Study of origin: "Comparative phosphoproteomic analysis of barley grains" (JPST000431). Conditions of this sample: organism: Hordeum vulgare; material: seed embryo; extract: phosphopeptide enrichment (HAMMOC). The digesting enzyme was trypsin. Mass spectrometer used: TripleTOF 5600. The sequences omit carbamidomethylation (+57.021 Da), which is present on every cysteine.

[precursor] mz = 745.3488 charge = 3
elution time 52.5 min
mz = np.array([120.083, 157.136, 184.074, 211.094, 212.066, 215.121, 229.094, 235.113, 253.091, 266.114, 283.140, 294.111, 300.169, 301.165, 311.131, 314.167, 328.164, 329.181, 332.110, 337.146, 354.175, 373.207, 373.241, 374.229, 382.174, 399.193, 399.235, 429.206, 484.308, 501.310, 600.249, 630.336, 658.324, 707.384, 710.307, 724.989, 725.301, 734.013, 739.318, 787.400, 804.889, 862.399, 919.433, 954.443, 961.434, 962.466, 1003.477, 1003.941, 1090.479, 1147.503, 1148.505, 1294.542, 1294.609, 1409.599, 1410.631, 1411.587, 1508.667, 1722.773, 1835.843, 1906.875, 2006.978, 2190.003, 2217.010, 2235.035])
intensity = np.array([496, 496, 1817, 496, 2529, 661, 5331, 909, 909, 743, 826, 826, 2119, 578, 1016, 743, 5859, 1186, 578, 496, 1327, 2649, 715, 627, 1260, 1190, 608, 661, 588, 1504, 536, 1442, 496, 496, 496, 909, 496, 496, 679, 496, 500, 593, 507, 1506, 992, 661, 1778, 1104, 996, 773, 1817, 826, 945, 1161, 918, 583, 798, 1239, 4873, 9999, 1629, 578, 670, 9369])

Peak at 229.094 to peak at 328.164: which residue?
The gap comes to 99.070. The residue that fits is valine (V), residue mass 99.068.

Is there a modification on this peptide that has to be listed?
None.

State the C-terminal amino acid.
Lysine (K).

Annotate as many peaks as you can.
mz,ion
373.207,y3 +PEK
501.310,y4 +K
630.336,y5 +E
961.434,y8 +TDD
1090.479,y9 +E
1147.503,y10 +G
1409.599,y12 +DF
1508.667,y13 +V
1722.773,y15 +DV
1835.843,y16 +L
1906.875,y17 +A
1003.477,y18++ +V
229.094,b2 +NN
328.164,b3 +V
399.193,b4 +A
212.066,b2-NH3
311.131,b3-NH3
382.174,b4-NH3
300.169,a3
314.167,int(DVV)
120.083,F immonium

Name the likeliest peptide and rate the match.
NNVALDVVDFGETDDEKPEK
Posterior probability: 90%

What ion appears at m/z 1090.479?
The ion at m/z 1090.479 is y9, corresponding to the last 9 residues (ETDDEKPEK), charge 1+.

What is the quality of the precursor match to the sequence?
The mass error is -6.3 ppm, as the calculated m/z is 745.3535.

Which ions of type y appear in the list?
y3, y4, y5, y8, y9, y10, y12, y13, y15, y16, y17 and y18.